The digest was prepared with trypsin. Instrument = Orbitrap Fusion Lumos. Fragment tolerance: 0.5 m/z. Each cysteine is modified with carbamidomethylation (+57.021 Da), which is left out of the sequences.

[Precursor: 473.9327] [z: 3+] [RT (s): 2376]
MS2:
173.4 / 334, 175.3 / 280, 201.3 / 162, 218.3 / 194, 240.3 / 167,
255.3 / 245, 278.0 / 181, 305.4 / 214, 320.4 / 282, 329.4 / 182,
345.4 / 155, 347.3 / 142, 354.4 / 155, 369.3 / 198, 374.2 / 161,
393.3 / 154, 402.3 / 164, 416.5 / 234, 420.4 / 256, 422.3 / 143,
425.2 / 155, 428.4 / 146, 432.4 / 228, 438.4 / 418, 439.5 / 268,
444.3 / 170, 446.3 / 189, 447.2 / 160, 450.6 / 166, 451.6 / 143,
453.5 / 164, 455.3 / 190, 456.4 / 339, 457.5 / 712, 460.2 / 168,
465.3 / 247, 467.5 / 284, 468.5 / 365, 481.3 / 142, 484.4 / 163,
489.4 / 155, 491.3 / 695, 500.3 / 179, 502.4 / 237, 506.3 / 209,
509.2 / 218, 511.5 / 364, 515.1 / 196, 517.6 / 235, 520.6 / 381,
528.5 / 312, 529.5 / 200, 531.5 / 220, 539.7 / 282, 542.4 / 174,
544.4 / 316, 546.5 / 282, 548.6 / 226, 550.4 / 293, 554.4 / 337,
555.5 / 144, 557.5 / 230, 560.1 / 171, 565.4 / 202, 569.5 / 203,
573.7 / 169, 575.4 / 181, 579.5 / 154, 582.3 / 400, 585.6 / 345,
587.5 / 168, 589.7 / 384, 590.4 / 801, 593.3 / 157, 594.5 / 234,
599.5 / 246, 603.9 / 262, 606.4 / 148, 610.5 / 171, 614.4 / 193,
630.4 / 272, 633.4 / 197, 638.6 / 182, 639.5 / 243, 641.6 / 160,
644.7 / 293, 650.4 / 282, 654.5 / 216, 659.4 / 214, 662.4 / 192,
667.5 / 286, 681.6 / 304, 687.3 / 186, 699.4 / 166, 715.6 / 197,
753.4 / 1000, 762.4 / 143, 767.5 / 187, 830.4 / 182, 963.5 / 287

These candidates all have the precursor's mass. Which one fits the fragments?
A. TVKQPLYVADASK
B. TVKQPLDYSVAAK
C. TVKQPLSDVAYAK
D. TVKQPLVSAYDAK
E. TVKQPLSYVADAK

Chosen: A (TVKQPLYVADASK).

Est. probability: 0.99
Peak annotations:
491.3,y_5
590.4,y_6
753.4,y_7
963.5,y_9
546.5,y_10^2
610.5,y_11^2
201.3,b_2
329.4,b_3
457.5,b_4
554.4,b_5
667.5,b_6
465.3,b_8^2
402.3,y_4-H2O
456.4,b_8-H2O^2
555.5,b_5 iso1